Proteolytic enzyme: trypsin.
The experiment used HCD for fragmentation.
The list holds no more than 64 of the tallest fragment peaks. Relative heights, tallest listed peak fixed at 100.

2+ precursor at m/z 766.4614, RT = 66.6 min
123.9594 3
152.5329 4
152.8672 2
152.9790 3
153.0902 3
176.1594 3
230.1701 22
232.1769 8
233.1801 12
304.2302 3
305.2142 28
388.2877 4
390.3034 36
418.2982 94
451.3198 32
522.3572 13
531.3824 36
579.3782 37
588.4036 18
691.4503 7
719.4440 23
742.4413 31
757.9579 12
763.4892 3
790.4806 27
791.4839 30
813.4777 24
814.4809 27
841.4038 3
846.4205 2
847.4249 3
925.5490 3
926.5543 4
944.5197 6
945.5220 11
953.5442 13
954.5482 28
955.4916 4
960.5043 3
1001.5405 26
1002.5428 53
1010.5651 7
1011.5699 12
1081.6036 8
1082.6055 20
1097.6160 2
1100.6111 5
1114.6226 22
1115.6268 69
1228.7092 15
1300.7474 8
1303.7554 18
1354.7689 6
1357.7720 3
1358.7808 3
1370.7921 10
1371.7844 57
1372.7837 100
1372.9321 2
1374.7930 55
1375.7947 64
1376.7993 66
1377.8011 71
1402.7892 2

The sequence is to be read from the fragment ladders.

The precursor's neutral mass is 1530.908 Da, given m/z 766.4614 and charge 2+.

The y series goes from the C-terminus, and its starting value is water plus a proton (19.018):
y1 451.3198: +432.3020 = K(+304.21)
y2 522.3572: +71.0374 = A
y3 579.3782: +57.0210 = G
y4 742.4413: +163.0631 = Y
y5 813.4777: +71.0364 = A
y6 944.5197: +131.0420 = M
y7 1001.5405: +57.0208 = G
y8 1114.6226: +113.0821 = L/I
Beyond the last y ion, up to the whole peptide (MH+): 417.29 = L/I with the terminal +304.21

From the N-terminus, the b series, with one proton (1.007) as its origin:
b1 418.2982: +417.2909 = L/I with the terminal +304.21
b2 531.3824: +113.0842 = L/I
b3 588.4036: +57.0212 = G
b4 719.4440: +131.0404 = M
b5 790.4806: +71.0366 = A
b6 953.5442: +163.0636 = Y
b7 1010.5651: +57.0209 = G
b8 1081.6036: +71.0385 = A
Spacing between the final b ion and MH+ minus water: 432.30 = K(+304.21)

Peptide: [+304.2071]-IIGMAYGAK[+304.2071] | calculated mass: 1530.909 Da. Caveat: nothing in these steps tells L from I.

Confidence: 99%
Identified fragments: intact tag = 305.2142; a_1 = 390.3034; b_1 = 418.2982; y_1 = 451.3198; y_2 = 522.3572; b_2 = 531.3824; y_3 = 579.3782; b_3 = 588.4036; a_4 = 691.4503; b_4 = 719.4440; y_4 = 742.4413; b_5 = 790.4806; y_5 = 813.4777; a_6 = 925.5490; y_6 = 944.5197; b_6 = 953.5442; y_7 = 1001.5405; b_7 = 1010.5651; b_8 = 1081.6036; y_8 = 1114.6226